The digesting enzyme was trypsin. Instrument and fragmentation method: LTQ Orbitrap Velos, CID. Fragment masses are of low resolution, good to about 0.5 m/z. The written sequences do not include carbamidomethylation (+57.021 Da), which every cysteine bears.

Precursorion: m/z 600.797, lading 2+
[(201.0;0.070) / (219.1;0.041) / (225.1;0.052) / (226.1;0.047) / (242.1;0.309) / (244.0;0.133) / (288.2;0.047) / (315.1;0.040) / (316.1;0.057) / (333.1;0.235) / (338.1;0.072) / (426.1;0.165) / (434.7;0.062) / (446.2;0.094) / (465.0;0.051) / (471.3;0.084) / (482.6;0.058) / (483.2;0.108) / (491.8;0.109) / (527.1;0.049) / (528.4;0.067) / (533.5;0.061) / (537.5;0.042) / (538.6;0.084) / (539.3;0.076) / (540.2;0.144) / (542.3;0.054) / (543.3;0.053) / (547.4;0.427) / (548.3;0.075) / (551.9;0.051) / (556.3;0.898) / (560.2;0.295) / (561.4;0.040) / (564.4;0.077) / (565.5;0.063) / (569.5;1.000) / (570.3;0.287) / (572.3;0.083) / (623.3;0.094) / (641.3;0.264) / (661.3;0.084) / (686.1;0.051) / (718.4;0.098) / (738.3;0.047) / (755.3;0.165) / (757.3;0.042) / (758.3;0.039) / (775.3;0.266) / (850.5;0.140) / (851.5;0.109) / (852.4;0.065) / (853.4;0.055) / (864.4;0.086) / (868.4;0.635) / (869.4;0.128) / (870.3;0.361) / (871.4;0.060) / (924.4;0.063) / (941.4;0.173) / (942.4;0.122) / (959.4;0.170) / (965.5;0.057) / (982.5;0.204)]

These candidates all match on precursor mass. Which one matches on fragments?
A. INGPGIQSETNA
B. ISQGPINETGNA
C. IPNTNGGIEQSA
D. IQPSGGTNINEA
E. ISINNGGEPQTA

D, which is IQPSGGTNINEA.

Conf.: almost certain
Assigned peaks: {"b9": 868.4, "b2": 242.1, "y5": 560.2, "y8": 775.3, "b7": 641.3, "y3": 333.1, "b10": 982.5, "y10-H2O": 941.4, "y10": 959.4, "b4": 426.1, "b8": 755.3, "b6": 540.2, "b9-H2O": 850.5, "b9 isotope": 869.4, "y10-H2O isotope": 942.4, "b5": 483.2, "y7": 718.4, "b7-H2O": 623.3, "y4": 446.2, "y6": 661.3, "y2-H2O": 201.0, "b10-NH3": 965.5, "y3-NH3": 316.1, "y5-H2O": 542.3, "b2-NH3": 225.1, "b8-NH3": 738.3, "y8-H2O": 757.3, "y2": 219.1, "y3-H2O": 315.1, "y5 isotope": 561.4}